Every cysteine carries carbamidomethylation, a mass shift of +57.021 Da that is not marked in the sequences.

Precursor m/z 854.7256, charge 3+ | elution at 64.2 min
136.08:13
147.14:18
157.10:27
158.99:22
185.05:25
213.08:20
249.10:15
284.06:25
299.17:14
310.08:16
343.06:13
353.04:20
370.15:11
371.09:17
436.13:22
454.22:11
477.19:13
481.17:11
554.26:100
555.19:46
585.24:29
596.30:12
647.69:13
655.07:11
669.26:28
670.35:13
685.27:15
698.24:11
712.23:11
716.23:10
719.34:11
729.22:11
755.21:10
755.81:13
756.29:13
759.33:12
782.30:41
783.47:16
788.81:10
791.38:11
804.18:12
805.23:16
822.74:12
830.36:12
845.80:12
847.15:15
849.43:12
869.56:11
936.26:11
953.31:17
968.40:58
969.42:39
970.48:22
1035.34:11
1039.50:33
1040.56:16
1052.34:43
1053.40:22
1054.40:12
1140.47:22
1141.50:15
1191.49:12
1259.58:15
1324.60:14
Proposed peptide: AINASDM(+15.99)SM(+15.99)VPDASTAWIDPFYK
Confidence: firm
Mods: oxidation on M7 and oxidation on M9
Chemical formula: C113H168N26O38S2
Monoisotopic mass: 2561.1454 Da
Bonds covered: 14 of 22
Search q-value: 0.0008
Stretches of unproven order: A1-I2, S5-M7, S8-M9, P11-S14, P20-F21
Fragment ions: immonium Y 136.08, y1 147.14, a2 157.10, immonium W 158.99, b2 185.05, b3 299.17, y2 310.08, b4 370.15, y4 554.26, y4 iso1 555.19, y5 669.26, y5 iso1 670.35, b14^2 712.23, b7 719.34, y13^2 755.81, y6 782.30, y6 iso1 783.47, b16-18^2 788.81, y14^2 805.23, b9-17 936.26, b9 953.31, y7 968.40, y7 iso1 969.42, b10-17 1035.34, y8 1039.50, y8 iso1 1040.56, b10 1052.34, y9 1140.47, y9 iso1 1141.50

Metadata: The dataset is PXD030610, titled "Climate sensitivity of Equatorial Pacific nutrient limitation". Recorded for this sample: organism: marine plankton community; material: filtered near-surface seawater particles. Protein digestion was performed with trypsin. Measurements were performed with Orbitrap Fusion as the instrument. Fragment tolerance: 0.5 m/z.